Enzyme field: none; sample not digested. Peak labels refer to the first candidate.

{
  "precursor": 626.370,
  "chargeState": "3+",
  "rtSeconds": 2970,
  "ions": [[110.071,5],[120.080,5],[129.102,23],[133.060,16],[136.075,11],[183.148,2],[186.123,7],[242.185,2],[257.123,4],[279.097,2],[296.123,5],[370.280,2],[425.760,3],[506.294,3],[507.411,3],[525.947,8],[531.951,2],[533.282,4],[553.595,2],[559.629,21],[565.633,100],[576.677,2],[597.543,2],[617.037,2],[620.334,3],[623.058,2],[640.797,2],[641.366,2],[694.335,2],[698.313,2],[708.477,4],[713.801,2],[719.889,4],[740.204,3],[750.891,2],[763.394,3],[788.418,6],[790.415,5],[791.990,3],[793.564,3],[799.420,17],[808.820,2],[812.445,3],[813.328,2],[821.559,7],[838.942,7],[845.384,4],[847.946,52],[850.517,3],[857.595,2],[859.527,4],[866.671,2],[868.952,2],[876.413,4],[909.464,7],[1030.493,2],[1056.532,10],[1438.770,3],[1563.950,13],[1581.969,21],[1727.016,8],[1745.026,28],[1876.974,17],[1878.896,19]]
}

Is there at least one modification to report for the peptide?
No.

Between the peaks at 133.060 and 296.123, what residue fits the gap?
Gap: 163.063 | Match: tyrosine (Y) | Residue mass: 163.063

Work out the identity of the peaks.
y1 = 133.060, y2 = 296.123, y6 = 694.335, y8 = 909.464, y9 = 1056.532, b2 = 242.185, b3 = 370.280, b6 = 708.477, b7 = 821.559, b14 = 1581.969, b15 = 1745.026, y2-NH3 = 279.097, b14-H2O = 1563.950, b15-H2O = 1727.016, a7 = 793.564, imm F = 120.080, imm Y = 136.075

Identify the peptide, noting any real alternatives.
KLKPIQIFSKPLSTYN, 0.99

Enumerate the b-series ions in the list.
b2, b3, b6, b7, b14 and b15.

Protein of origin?
Transmembrane protein 181 (TMEM181, A0AAA9TD35), residues 164 to 179.

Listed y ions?
y1, y2, y6, y8 and y9.